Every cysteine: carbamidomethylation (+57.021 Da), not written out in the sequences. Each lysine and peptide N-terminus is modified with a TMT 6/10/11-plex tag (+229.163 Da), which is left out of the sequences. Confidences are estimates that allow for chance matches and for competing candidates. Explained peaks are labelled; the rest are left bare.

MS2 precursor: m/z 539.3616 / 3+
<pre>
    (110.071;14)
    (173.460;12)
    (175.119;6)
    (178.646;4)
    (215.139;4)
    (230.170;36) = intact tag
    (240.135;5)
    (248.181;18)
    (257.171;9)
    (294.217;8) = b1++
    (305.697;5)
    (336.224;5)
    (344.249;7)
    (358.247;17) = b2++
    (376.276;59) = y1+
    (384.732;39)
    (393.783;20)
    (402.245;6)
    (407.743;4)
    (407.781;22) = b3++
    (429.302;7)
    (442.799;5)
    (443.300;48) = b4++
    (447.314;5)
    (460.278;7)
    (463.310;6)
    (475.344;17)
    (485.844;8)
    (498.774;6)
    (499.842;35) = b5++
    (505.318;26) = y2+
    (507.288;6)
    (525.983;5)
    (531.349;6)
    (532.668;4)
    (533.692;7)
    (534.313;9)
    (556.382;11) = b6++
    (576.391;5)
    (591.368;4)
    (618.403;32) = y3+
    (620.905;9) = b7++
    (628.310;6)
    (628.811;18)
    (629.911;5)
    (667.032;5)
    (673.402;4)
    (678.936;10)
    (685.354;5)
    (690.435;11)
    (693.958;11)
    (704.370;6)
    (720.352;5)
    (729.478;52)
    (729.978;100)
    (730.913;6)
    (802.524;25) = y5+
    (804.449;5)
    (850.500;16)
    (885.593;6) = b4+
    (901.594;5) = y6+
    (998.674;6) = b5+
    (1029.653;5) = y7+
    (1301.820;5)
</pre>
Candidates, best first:
* KQVAIIEK (0.99)
Molecular formula: C66[13C]12H137N14[15N]3O18; Theoretical neutral mass: 1615.0641 Da; Share of listed intensity explained: 40%; Bonds covered: 7 of 7; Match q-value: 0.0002; Protein: Serine/threonine-protein kinase TAO3 (TAOK3, Q9H2K8); Location: 514-521; Taxon: Homo sapiens; Measured neutral mass: 1615.063 Da

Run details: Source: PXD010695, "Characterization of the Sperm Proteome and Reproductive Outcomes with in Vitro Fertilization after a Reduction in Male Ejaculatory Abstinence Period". The sample material stems from Homo sapiens. Experimental condition: material: sperm from semen; clinical group: normal. The proteins had been digested by trypsin. Mass spectrometer Orbitrap Fusion, fragmentation HCD.